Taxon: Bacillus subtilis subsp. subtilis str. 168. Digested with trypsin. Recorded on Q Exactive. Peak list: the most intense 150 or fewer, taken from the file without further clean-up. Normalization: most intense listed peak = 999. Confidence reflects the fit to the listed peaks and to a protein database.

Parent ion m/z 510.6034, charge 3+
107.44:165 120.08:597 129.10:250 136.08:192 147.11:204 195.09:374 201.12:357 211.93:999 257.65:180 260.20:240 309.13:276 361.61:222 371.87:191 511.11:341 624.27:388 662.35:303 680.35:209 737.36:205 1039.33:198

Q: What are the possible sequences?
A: GHNISDIIEQYLK
Chance of being right: 99%

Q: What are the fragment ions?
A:
* 147.11 = y1
* 260.20 = y2
* 680.35 = y5
* 195.09 = b2
* 309.13 = b3
* 624.27 = b6
* 737.36 = b7
* 129.10 = y1-H2O
* 662.35 = y5-H2O
* 201.12 = int(IS)
* 136.08 = Y immonium

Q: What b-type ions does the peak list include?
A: b2, b3, b6 and b7.